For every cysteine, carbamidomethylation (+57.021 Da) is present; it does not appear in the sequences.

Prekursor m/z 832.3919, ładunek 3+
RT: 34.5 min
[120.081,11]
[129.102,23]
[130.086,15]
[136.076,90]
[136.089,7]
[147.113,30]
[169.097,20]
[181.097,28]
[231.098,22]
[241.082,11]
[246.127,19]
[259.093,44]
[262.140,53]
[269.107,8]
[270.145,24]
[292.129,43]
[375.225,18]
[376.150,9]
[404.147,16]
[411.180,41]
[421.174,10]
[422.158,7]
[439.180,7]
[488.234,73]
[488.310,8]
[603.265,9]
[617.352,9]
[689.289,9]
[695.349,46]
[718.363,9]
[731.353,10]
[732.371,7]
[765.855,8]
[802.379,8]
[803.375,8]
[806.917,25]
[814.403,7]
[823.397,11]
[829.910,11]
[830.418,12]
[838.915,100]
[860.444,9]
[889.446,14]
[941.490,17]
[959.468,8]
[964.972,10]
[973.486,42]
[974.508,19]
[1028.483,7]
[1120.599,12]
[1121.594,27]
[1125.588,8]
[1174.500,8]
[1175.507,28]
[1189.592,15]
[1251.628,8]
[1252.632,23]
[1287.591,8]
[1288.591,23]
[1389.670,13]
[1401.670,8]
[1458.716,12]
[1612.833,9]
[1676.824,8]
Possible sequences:
1. EEYQPATPGLGM(ox)FVEVKDPEDK [0.99]
PTMs: oxidation on M12
Calculated monoisotopic mass: 2494.1574 Da
Precursor mass error: -1.4 ppm
Cleavages seen: 12 of 21
Organism: Homo sapiens
Neutral mass: 2494.154 Da
Residues whose order the peaks leave open: P5-A6, P8-V14, P19-E20
Fragment matches: imm F 120.081, y1-H2O 129.102, y1-NH3 130.086, imm Y 136.076, y1 147.113, int. PA 169.097, a2 231.098, b2-H2O 241.082, b2 259.093, y2 262.140, int. PAT 270.145, int. YQ 292.129, b3-H2O 404.147, int. EYQ 421.174, b3 422.158, y4 488.234, y5 603.265, y6 731.353, y15-CH4SO^2+ 806.917, y15-H2O^2+ 829.910, y7 830.418, y15^2+ 838.915, y16^2+ 889.446, y18-CH4SO^2+ 941.490, y8 959.468, y18-NH3^2+ 964.972, y18^2+ 973.486, y15-CH4SO 1612.833, y15 1676.824

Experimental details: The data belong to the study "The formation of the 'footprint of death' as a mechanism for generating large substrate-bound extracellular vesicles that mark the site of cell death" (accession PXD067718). Origin (species): Homo sapiens. Protease for the digest: trypsin. How were the spectra acquired? On Orbitrap Eclipse, using HCD.